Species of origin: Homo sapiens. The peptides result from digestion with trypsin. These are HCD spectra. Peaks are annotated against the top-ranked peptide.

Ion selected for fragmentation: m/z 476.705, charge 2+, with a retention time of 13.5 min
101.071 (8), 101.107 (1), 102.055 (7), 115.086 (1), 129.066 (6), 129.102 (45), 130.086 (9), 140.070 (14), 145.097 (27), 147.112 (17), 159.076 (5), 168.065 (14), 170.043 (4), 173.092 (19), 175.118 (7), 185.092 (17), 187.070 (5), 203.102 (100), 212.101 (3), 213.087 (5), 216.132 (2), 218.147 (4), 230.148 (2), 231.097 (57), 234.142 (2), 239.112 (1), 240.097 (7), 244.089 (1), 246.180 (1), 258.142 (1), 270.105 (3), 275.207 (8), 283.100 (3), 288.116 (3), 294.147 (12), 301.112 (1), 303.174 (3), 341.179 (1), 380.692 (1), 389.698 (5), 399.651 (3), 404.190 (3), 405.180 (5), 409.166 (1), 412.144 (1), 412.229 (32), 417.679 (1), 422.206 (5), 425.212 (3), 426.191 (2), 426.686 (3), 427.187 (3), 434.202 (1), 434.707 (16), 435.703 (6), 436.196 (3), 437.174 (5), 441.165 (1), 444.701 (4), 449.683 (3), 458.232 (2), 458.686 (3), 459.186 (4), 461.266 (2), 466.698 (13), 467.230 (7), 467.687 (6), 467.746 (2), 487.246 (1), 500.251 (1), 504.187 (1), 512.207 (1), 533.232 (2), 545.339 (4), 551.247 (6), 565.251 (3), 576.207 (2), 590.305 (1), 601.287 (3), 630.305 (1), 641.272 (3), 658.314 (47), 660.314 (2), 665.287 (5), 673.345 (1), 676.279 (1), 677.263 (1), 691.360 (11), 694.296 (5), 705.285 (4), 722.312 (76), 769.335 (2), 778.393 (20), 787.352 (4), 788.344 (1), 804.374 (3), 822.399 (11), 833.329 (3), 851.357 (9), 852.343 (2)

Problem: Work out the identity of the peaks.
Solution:
* 101.07 = immonium Q
* 101.11 = immonium K
* 102.06 = immonium E
* 129.10 = y1-H2O+
* 130.09 = y1-NH3+
* 147.11 = y1+
* 203.10 = a2+
* 213.09 = b2-H2O+
* 230.15 = y2-CH4SO+
* 231.10 = b2+
* 270.11 = b3-H2O+
* 283.10 = EGN-H2O internal
* 288.12 = b3+
* 294.15 = y2+
* 301.11 = EGN internal
* 405.18 = y3-NH3+
* 422.21 = y3+
* 444.70 = p-CH4SO++
* 487.25 = y4-CH4SO+
* 533.23 = y4-H2O+
* 551.25 = y4+
* 658.31 = y6-CH4SO+
* 665.29 = y5+
* 705.29 = y6-NH3+
* 722.31 = y6+
* 787.35 = y7-CH4SO+
* 851.36 = y7+

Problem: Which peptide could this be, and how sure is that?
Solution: TEGNEQM[Oxidation]K
Estimated probability: 99%
Likely interfering peptide: TASTEADKK (2+, m/z 475.74): b2+ 173.09, y2+ 275.21, b7+ 676.28, y6+ 691.36, y7+ 778.39, b8+ 804.37